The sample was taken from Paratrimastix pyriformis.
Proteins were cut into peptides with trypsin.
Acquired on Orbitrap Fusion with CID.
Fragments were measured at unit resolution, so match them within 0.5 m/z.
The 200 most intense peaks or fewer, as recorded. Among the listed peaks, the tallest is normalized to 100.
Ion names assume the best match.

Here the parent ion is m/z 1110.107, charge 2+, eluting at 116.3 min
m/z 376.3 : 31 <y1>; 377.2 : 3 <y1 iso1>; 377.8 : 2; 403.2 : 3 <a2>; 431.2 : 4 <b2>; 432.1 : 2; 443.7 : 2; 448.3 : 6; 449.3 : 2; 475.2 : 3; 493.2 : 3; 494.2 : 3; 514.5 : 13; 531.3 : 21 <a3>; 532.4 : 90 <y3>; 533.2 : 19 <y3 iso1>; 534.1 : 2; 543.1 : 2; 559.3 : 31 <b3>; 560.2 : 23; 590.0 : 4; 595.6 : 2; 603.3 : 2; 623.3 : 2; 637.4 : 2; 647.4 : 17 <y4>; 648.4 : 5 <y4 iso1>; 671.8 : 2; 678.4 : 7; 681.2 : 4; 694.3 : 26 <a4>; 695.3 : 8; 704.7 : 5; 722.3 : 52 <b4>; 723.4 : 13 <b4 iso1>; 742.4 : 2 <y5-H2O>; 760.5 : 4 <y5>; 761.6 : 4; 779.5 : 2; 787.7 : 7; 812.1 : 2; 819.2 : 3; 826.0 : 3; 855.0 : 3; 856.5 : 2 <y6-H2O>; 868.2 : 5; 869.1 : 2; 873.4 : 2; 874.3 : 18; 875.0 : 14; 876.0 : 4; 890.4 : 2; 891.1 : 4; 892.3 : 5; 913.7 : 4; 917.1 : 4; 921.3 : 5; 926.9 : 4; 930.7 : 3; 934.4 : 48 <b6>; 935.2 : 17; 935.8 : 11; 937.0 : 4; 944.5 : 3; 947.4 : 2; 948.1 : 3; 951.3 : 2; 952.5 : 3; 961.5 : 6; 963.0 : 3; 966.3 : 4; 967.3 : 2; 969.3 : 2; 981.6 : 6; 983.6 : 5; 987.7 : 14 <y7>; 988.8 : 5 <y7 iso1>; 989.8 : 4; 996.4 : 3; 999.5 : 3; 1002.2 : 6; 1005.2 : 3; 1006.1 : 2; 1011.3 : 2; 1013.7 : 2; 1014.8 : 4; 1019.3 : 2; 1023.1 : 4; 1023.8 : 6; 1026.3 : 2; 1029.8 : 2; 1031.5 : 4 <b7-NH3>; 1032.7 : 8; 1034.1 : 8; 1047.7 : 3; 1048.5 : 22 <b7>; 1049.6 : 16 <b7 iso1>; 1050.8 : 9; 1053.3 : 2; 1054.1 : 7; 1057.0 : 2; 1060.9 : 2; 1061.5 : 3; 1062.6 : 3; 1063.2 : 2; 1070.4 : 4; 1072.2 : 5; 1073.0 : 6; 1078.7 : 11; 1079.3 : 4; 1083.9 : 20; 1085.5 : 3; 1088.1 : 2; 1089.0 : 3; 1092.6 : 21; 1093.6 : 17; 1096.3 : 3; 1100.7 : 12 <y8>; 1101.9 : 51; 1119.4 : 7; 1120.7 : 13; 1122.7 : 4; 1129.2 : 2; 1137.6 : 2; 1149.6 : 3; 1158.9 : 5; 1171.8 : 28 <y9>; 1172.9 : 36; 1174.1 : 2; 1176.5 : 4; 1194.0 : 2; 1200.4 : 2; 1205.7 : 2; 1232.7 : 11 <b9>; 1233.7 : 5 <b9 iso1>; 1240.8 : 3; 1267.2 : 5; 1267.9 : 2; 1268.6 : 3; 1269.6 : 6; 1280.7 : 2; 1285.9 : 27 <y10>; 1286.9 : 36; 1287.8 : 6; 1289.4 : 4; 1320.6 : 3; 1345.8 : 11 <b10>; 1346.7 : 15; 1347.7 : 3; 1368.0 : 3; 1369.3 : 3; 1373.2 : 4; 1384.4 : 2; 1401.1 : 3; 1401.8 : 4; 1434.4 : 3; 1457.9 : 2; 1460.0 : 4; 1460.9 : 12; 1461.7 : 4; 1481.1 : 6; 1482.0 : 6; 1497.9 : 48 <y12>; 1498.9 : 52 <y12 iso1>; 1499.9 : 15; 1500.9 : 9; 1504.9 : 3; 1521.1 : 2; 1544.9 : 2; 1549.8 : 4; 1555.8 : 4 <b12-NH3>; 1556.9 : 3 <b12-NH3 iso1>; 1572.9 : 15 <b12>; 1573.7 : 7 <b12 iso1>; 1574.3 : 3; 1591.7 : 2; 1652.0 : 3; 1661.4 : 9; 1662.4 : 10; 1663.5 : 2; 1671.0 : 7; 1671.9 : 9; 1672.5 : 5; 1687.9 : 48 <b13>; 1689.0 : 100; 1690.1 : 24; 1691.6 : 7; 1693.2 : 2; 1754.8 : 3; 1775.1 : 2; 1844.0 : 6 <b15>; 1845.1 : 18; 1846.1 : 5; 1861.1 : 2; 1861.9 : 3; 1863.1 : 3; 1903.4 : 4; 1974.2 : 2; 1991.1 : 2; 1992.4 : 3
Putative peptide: [TMT6plex]-SNQYPN[Deamidated]NALLNIDGVK[TMT6plex] (0.90) or [TMT6plex]-SNQYPNN[Deamidated]ALLNIDGVK[TMT6plex] (0.05)
Chemical formula: C92[13C]8H161N23[15N]2O31 | Theoretical neutral mass: 2218.1999 Da | Explained intensity: 41% | Bonds covered: 12 of 15 | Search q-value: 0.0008 | Protein: 60S ribosomal protein L35a-1 (PAPYR_3119, A0ABQ8UT20) | Neutral mass: 2218.199 Da